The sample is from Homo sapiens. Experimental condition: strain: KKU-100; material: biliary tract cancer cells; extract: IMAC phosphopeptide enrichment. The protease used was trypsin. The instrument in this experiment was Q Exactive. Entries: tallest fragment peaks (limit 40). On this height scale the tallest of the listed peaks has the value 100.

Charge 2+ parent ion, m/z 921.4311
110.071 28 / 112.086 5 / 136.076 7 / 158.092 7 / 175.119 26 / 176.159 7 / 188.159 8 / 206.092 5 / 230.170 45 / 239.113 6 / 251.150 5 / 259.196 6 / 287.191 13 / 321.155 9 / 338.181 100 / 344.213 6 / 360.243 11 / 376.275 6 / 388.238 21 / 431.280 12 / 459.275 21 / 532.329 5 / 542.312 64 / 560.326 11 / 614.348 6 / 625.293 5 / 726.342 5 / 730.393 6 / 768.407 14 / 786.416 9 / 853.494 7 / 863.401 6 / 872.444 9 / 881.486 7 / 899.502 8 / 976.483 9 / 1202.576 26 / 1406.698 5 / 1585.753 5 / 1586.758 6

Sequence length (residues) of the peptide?
Residue count: 14.

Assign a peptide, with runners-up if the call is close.
[TMT6plex]-GTAT[Phospho]PELHTATDYR (prob. 0.99)

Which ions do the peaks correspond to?
110.071: immonium H
112.086: immonium R-NH3
136.076: immonium Y
158.092: y1-NH3
175.119: y1
230.170: tag ion
239.113: int(HT)
251.150: int(LH)
259.196: a1
287.191: b1
321.155: y2-NH3
338.181: y2
360.243: a2
388.238: b2
431.280: a3
459.275: b3
542.312: b4-H3PO4
625.293: y5
726.342: y6
768.407: b6-H3PO4
863.401: y7
872.444: parent-H3PO4++
881.486: b7-H3PO4
976.483: y8
1202.576: y10
1406.698: b12-H3PO4

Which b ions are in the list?
b1, b2 and b3.

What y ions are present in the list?
y1, y2, y5, y6, y7, y8 and y10.

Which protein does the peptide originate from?
A-kinase anchor protein 13 (AKAP13, Q12802), residues 812 to 825.

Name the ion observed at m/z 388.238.
That's b2 at m/z 388.238, in other words the first 2 residues (GT), charge 1+.